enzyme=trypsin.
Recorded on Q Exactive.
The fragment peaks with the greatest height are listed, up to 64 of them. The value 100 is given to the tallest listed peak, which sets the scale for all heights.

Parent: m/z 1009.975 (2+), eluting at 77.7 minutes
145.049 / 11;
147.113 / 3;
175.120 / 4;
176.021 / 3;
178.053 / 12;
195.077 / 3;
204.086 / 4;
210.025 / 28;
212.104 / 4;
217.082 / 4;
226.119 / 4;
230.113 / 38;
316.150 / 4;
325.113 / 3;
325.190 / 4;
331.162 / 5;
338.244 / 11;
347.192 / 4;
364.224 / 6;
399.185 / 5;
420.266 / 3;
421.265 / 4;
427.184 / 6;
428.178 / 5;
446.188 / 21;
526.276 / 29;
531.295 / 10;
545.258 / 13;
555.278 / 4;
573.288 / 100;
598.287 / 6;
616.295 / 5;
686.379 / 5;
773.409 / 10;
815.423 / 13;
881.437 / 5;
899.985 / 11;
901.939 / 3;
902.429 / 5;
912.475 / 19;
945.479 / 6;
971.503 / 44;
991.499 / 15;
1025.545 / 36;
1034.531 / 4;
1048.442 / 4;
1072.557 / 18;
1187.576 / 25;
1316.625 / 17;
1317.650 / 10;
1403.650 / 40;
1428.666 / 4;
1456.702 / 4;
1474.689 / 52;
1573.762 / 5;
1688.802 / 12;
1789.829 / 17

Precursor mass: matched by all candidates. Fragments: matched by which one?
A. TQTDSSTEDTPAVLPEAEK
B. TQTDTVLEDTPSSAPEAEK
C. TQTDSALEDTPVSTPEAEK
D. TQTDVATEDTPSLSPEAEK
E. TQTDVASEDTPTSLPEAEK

The answer is E, TQTDVASEDTPTSLPEAEK. For the b and y ions, the match counts are 10 for A, 9 for B, 9 for C, 14 for D and 20 for E.

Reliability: 99%
Labelled peaks: 147.113 y1; 212.104 b2-H2O; 217.082 TD internal; 230.113 b2; 316.150 TDV internal; 331.162 b3; 347.192 y3; 427.184 PEAE internal; 428.178 b4-H2O; 446.188 b4; 545.258 b5; 555.278 y5-H2O; 573.288 y5; 598.287 b6-H2O; 616.295 b6; 686.379 y6; 773.409 y7; 971.503 y9; 1048.442 b10; 1072.557 y10; 1187.576 y11; 1316.625 y12; 1403.650 y13; 1428.666 b14-H2O; 1474.689 y14; 1573.762 y15; 1688.802 y16; 1789.829 y17